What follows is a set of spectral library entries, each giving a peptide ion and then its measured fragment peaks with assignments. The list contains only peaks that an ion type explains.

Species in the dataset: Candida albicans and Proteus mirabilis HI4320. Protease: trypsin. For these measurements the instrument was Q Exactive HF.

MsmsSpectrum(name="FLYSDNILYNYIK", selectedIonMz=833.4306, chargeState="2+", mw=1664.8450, mzs=[120.081, 129.102, 130.086, 136.076, 147.112, 228.136, 233.164, 249.160, 260.196, 261.159, 277.154, 278.114, 391.196, 423.259, 441.177, 537.302, 700.365], intensities=[1.00, 0.10, 0.08, 0.60, 0.15, 0.08, 0.49, 0.12, 0.07, 0.17, 0.13, 0.15, 0.06, 0.06, 0.08, 0.10, 0.11], label=["imm. F", "y1-H2O", "y1-NH3", "imm. Y", "y1", "int. NI", "a2", "int. LY-CO", "y2", "b2", "int. LY", "int. YN", "int. LYN", "y3", "int. YNY", "y4", "y5"])
Estimated confidence: 0.99

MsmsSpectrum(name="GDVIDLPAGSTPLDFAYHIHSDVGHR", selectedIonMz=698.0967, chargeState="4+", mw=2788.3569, mzs=[120.081, 136.076, 141.102, 145.060, 169.097, 173.055, 175.119, 183.149, 201.123, 211.144, 223.155, 226.119, 229.119, 244.128, 251.148, 272.124, 286.140, 313.151, 326.171, 328.185, 339.205, 369.196, 372.167, 385.209, 468.269, 500.233, 583.301, 670.323, 719.848, 807.387, 882.428, 920.470, 1057.541, 1220.593], intensities=[0.46, 0.70, 0.90, 0.11, 0.59, 0.16, 0.87, 0.68, 0.60, 0.44, 0.13, 0.64, 0.47, 0.25, 0.13, 0.78, 0.13, 0.18, 0.61, 0.25, 0.17, 0.22, 0.10, 0.14, 1.00, 0.29, 0.21, 0.38, 0.10, 0.91, 0.13, 0.54, 0.50, 0.19], label=["imm. F", "imm. Y", "int. PA-CO", "a2", "int. PA", "b2", "y1", "int. LP-CO", "int. ID-CO", "int. LP", "int. HI-CO", "int. PAG", "int. ID", "a3", "int. HI", "b3", "int. STP", "int. PAGS", "int. DLP", "int. DVI", "int. LPAG", "y3", "int. AYH", "b4", "y4", "b5", "y5", "y6", "y12++", "y7", "y15++", "y8", "y9", "y10"])
Estimated confidence: 0.99